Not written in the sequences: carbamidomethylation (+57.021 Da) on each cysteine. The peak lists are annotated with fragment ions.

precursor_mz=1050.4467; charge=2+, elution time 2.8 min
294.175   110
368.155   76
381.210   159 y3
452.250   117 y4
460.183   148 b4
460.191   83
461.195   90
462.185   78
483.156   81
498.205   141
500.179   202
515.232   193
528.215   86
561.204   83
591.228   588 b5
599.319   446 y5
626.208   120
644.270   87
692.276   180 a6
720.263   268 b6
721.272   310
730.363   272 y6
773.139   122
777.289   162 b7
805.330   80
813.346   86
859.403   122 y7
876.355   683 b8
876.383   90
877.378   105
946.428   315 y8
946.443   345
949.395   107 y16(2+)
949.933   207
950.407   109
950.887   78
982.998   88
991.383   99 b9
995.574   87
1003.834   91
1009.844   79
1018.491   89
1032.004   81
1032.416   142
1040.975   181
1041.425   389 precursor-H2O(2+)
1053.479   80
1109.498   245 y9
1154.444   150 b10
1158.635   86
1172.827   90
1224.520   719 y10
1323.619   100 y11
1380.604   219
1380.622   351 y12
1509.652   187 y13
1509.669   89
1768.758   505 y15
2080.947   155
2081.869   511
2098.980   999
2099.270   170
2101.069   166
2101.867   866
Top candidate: AMEQMEGVDYSEMFASFK
Estimated probability: 99%
Runners-up: none in contention
Modified residues: none | Calculated monoisotopic mass: 2098.8686 Da | Precursor mass error: +4.9 ppm | Explained intensity: 47% | Protein's organism: Chryseobacterium nematophagum

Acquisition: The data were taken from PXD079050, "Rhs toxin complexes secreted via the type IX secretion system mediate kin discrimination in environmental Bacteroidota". Organism: Chryseobacterium nematophagum. Experimental condition: material: culture supernatant (secreted proteins); time: overnight culture; extract: TCA precipitation. Proteins were subjected to digestion with trypsin. Recorded on timsTOF HT.